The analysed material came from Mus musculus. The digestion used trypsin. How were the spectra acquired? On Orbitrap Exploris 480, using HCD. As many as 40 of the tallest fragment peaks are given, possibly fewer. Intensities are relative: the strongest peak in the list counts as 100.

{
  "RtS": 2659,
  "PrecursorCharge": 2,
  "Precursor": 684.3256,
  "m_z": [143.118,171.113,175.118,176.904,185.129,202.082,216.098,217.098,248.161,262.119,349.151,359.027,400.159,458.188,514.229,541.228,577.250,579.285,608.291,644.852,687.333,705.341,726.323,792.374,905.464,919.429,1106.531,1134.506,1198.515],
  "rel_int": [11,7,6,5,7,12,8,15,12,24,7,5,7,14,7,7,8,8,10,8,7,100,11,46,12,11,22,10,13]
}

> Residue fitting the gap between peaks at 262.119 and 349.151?
The gap equals 87.032 and corresponds to serine (S), which has a residue mass of 87.032.

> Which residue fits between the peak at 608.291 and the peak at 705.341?
Measured gap 97.050 versus residue mass 97.053: a match to proline (P).

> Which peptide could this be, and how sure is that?
FNSNLSPGTSDTK (0.99)

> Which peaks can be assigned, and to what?
202.082 → internal-NS
248.161 → y2
262.119 → b2
349.151 → b3
458.188 → internal-PGTSD
608.291 → y6
687.333 → y7-H2O
705.341 → y7
792.374 → y8
905.464 → y9
1106.531 → y11

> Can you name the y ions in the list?
y2, y6, y7, y8, y9 and y11.